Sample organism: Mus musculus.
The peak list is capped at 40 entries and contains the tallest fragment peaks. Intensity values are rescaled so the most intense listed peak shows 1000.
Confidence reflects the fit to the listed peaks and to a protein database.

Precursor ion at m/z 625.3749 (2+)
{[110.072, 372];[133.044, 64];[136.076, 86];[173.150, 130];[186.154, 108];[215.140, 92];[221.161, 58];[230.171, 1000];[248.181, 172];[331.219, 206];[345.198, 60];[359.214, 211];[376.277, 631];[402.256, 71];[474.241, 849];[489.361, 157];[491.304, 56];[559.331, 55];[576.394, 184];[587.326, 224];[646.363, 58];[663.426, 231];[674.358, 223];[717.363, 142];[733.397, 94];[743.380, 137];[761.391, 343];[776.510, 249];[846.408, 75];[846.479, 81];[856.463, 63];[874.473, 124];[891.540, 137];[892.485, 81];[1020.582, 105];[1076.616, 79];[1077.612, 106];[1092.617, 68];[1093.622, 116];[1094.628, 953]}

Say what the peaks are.
230.171,whole tag
331.219,a1
359.214,b1
376.277,y1
474.241,b2
489.361,y2
559.331,a3
576.394,y3
587.326,b3
646.363,a4
663.426,y4
674.358,b4
733.397,a5
743.380,b5-H2O
761.391,b5
776.510,y5
846.479,a6
856.463,b6-H2O
874.473,b6
891.540,y6

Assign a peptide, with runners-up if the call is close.
(tmt)-Q(deam)N(deam)LSSIK(tmt)
Probability: 0.99
Alternatives: none found

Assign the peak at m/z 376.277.
That peak, m/z 376.277, is y1: the last residue (K), charge 1+.

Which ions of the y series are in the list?
y1, y2, y3, y4, y5 and y6.

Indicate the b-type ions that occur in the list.
b1, b2, b3, b4, b5 and b6.

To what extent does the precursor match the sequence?
m/z (calc) = 625.3738; error = +1.7 ppm.